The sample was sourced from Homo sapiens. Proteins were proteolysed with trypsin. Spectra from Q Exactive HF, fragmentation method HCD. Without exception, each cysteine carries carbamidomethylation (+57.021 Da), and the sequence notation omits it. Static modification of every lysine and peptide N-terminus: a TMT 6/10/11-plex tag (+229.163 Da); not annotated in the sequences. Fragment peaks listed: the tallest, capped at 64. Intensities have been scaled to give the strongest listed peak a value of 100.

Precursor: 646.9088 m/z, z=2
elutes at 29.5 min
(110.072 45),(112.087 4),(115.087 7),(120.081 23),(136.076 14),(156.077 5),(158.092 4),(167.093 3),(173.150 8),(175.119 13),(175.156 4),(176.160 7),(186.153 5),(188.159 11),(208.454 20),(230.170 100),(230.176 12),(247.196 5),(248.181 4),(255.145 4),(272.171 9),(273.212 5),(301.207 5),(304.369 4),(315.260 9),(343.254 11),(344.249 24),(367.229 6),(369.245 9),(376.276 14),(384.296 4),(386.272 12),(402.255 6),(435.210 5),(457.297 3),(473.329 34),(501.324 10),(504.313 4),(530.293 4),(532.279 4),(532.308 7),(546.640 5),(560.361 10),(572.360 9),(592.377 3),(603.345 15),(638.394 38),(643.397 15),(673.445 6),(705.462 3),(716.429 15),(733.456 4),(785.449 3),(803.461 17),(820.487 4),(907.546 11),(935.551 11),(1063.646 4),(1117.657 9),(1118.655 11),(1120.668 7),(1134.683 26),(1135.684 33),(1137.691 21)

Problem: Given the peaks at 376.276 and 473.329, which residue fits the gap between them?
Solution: Gap: 97.053 | Match: proline (P) | Residue mass: 97.053

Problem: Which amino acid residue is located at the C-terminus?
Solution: Residue: lysine (K).

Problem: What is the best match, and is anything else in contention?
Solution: RYALSPK
Reliability: firm

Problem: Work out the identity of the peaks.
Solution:
ion	m/z
imm R-NH3	112.087
imm Y	136.076
whole tag	230.170
b4++	367.229
y1	376.276
b1	386.272
y2	473.329
b2-NH3	532.308
y3	560.361
a3	592.377
b3-NH3	603.345
prec-NH3++	638.394
y4	673.445
a4	705.462
b4-NH3	716.429
b4	733.456
b5-NH3	803.461
b5	820.487
y6	907.546

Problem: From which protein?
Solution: Protein FAM98B (FAM98B, Q52LJ0), residues 257 to 263.

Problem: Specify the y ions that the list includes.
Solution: y1, y2, y3, y4 and y6.